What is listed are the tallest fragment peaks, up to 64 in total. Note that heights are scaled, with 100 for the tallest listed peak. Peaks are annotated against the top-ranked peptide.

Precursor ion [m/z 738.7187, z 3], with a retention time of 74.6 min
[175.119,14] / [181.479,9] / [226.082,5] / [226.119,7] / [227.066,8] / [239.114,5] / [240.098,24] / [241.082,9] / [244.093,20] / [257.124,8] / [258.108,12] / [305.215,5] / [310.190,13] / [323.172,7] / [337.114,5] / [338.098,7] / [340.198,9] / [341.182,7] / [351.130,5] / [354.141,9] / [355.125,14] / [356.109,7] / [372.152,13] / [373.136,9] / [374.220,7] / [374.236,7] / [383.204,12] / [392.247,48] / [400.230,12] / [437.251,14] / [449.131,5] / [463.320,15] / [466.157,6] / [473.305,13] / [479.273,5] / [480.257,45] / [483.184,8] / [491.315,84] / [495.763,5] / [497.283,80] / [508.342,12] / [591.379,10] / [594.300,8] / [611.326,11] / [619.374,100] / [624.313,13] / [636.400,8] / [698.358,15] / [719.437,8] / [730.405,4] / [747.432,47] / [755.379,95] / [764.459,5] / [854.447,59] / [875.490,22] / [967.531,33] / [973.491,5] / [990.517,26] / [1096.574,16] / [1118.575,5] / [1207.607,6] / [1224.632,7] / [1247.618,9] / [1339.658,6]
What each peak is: 619.374 (b3), 755.379 (y7), 491.315 (b2), 497.283 (y4), 854.447 (y8), 392.247 (b1), 747.432 (b4), 480.257 (y4-NH3), 967.531 (y9), 990.517 (b6), 240.098 (int(QE-H2O)), 875.490 (b5), 244.093 (int(QD)), 1096.574 (y10), 698.358 (y6), 463.320 (a2), 175.119 (y1), 355.125 (int(DQE-H2O)), 473.305 (b2-H2O), 372.152 (int(QQD)), 258.108 (int(QE)), 383.204 (y3-NH3), 400.230 (y3), 611.326 (y5), 591.379 (a3), 1247.618 (b8), 373.136 (int(DQE)), 719.437 (a4), 594.300 (y5-NH3), 257.124 (int(QQ)), 226.119 (int(PQ)), 1224.632 (y11), 323.172 (int(PPQ)), 1339.658 (y12), 1207.607 (y11-NH3), 305.215 (tag ion), 1118.575 (b7), 973.491 (b6-NH3), 479.273 (y4-H2O), 730.405 (b4-NH3)
Possible peptides:
1. (+304.21)-SVQQQDQELVGSNPPQR | high, 99%
Chemical formula: C86[13C]7H153N27[15N]2O33 | Calculated monoisotopic mass: 2213.1361 Da | Precursor error: -0.8 ppm | Explained intensity: 83% | Bond coverage: 15 of 16 | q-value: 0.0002 | Precursor neutral mass: 2213.134 Da | Residues the ladder does not order: P15-Q16

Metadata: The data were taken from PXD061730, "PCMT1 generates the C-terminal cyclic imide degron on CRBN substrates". The study covers Homo sapiens and Mus musculus. Sample details: run type: fraction series; material: hippocampus; tmt channels: wild type and Crbn knockout mice (4 each); fraction: 10. The peptides result from digestion with trypsin. Spectra were recorded on Orbitrap Eclipse using HCD fragmentation.